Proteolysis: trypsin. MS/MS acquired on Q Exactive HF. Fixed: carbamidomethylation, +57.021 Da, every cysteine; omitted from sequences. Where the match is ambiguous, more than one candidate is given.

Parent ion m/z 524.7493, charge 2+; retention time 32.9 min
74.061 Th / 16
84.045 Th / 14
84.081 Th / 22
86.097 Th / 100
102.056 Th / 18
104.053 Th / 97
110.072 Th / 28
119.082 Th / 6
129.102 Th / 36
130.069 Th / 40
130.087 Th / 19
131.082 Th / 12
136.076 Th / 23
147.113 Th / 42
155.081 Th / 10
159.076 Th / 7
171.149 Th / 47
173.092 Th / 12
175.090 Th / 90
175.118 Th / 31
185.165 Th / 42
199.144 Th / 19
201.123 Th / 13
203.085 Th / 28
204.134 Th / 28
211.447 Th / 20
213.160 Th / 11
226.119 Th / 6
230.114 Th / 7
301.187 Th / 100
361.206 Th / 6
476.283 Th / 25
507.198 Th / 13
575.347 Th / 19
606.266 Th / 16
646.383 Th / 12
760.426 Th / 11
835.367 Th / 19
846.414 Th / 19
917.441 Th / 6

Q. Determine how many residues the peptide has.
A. A total of 11 residues.

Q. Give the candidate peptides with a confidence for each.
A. MAGGGCTLPGK - 99%

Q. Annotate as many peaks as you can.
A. immonium T (74.061); immonium K-NH3 (84.081); immonium L/I (86.097); immonium M (104.053); y1-H2O+ (129.102); y1-NH3+ (130.087); y1+ (147.113); internal PG (155.081); a2+ (175.090); b2+ (203.085); y2+ (204.134); y3+ (301.187); y9+ (846.414)

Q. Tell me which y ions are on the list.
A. y1, y2, y3 and y9.

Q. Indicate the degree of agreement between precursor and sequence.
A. Calculation gives m/z 524.7493, hence an error of -0.1 ppm.